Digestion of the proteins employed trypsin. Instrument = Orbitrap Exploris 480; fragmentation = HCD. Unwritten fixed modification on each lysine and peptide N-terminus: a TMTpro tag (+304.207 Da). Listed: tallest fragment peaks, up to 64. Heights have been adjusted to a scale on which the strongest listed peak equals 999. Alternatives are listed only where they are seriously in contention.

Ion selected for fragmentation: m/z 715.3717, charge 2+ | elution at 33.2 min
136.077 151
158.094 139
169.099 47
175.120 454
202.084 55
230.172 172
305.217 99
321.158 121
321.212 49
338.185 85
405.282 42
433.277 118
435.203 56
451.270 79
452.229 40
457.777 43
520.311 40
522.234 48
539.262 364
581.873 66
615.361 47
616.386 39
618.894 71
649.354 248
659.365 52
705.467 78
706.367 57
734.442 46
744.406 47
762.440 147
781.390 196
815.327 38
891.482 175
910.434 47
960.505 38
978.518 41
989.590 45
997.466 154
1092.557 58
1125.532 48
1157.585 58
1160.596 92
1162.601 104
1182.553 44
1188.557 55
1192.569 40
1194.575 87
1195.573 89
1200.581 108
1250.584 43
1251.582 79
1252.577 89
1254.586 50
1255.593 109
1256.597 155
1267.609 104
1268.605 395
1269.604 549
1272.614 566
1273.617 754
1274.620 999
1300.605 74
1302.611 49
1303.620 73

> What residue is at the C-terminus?
The residue is arginine (R).

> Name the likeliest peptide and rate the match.
- QSELESNYR, 99%

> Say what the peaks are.
136.077: imm(Y)
158.094: y1-NH3
175.120: y1
305.217: whole tag
321.158: y2-NH3
338.185: y2
405.282: a1
433.277: b1
435.203: y3-NH3
452.229: y3
520.311: b2
522.234: y4-NH3
539.262: y4
649.354: b3
706.367: prec-H2O²⁺
734.442: a4
762.440: b4
781.390: y6
891.482: b5
910.434: y7
960.505: b6-H2O
978.518: b6
997.466: y8
1092.557: b7

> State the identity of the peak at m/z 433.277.
The peak at m/z 433.277 is b1: the first residue (Q), charge 1+.

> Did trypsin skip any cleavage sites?
It has none.

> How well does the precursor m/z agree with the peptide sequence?
The mass error is +8.3 ppm, as the calculated m/z is 715.3658.

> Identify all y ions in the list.
y1, y2, y3, y4, y6, y7 and y8.